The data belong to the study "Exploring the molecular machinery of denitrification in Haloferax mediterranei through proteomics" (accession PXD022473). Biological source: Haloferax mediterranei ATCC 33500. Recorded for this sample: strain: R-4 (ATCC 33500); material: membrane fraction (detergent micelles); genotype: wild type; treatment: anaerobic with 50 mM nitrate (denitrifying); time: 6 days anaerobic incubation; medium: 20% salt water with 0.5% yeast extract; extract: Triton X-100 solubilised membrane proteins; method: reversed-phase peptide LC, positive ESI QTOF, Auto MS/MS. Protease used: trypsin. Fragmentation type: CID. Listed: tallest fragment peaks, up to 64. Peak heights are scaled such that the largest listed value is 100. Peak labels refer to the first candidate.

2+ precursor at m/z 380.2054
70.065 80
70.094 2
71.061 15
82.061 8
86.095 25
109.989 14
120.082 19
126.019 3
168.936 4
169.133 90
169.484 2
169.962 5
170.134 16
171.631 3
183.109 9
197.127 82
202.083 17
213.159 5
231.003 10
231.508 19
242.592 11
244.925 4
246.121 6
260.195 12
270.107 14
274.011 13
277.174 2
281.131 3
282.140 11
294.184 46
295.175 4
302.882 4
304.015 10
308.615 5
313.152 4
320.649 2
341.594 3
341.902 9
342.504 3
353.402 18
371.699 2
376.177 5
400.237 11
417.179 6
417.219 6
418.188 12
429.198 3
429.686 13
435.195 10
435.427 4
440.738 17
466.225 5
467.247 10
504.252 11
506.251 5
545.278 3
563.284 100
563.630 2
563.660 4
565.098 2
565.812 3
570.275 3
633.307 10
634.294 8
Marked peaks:
y5: 563.284
y5²⁺: 282.140
b2 +PV: 197.127
b3 +P: 294.184
b5 +GD: 466.225
y5-H2O: 545.278
a2: 169.133
precursor-NH3²⁺: 371.699
PGD internal: 270.107
imm P: 70.065
imm F: 120.082
Peptide call: PVPGDFK 45%; else anything else 55%
Neutral mass: 758.396 Da